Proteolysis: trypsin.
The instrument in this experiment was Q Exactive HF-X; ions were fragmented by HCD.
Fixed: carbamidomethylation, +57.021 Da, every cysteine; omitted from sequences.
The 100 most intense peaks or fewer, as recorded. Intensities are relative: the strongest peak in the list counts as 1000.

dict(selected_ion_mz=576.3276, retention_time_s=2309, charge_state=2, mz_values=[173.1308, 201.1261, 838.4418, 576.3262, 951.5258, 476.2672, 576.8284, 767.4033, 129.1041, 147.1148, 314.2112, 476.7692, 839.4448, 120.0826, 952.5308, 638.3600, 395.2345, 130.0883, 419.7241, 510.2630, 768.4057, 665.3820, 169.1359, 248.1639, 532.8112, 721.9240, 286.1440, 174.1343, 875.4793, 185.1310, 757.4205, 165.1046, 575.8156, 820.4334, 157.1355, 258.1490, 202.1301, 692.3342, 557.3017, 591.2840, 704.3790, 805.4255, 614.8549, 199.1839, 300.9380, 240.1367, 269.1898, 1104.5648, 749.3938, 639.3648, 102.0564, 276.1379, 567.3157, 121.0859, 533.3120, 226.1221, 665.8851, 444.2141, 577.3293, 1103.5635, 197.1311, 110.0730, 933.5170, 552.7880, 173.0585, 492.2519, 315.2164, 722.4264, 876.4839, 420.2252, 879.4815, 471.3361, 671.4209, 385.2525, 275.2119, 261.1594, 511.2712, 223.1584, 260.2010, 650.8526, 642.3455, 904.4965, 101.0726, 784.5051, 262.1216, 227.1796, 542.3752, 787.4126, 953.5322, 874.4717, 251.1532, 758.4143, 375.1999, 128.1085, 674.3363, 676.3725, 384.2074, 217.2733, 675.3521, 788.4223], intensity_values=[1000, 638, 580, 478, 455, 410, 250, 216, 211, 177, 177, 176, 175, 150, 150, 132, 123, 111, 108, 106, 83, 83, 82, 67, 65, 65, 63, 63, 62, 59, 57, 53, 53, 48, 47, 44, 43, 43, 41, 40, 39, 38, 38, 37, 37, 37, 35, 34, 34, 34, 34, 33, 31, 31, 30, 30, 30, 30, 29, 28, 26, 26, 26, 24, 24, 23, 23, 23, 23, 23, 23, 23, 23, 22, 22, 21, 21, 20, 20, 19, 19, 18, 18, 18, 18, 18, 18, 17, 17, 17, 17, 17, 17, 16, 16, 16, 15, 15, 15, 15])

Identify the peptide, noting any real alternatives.
  SLLAEKDFTK | 99%

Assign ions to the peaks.
102.06 → E immonium
120.08 → F immonium
121.09 → F immonium iso1
129.10 → y1-H2O
130.09 → y1-NH3
147.11 → y1
157.14 → int(LA-CO)
173.13 → a2
174.13 → a2 iso1
185.13 → int(LA)
199.18 → int(LL-CO)
201.13 → b2
202.13 → b2 iso1
227.18 → int(LL)
240.14 → int(EK-H2O)
248.16 → y2
258.15 → int(EK)
314.21 → b3
315.22 → b3 iso1
375.20 → y6-H2O++
384.21 → y6++
385.25 → b4
395.23 → y3
419.72 → y7++
420.23 → y7++ iso1
444.21 → int(AEKD)
476.27 → y8++
476.77 → y8++ iso1
492.25 → y4-H2O
510.26 → y4
511.27 → y4 iso1
532.81 → y9++
533.31 → y9++ iso1
567.32 → prec-H2O++
576.33 → prec++
576.83 → prec++ iso1
577.33 → prec++ iso2
638.36 → y5
639.36 → y5 iso1
749.39 → y6-H2O
757.42 → b7
767.40 → y6
768.41 → y6 iso1
820.43 → y7-H2O
838.44 → y7
839.44 → y7 iso1
904.50 → b8
933.52 → y8-H2O
951.53 → y8
952.53 → y8 iso1
953.53 → y8 iso2
Likely co-fragmented peptide: DGLLTSDNKIEAPVKK [z=3] - b2 173.06, y2 275.21, b3 286.14, y4 471.34, y5 542.38, y6 671.42, y7 784.51